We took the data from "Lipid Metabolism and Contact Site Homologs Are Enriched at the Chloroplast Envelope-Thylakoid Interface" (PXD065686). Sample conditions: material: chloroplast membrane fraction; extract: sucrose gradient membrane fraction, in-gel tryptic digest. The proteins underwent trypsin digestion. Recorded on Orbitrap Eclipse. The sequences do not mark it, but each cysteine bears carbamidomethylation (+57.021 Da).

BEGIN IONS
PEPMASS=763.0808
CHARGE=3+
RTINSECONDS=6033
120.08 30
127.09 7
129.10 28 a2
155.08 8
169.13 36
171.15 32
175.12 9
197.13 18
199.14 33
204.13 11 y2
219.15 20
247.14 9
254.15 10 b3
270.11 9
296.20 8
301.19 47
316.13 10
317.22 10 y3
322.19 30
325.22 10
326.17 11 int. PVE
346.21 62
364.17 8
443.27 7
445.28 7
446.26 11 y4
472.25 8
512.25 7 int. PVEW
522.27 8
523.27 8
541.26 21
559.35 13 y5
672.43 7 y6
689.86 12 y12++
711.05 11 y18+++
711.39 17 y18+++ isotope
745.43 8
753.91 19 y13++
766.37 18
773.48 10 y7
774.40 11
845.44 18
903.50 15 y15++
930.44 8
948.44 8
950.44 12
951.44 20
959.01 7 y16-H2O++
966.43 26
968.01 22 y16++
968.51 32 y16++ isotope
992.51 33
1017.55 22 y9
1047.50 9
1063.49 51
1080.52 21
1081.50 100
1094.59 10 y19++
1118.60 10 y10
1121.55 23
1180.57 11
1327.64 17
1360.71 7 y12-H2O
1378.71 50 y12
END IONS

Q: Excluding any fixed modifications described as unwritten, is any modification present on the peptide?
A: No, nothing to report.

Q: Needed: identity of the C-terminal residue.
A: Lysine, written K.

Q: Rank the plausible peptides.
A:
  VGPVEWLKPYTDETIIELGK: very high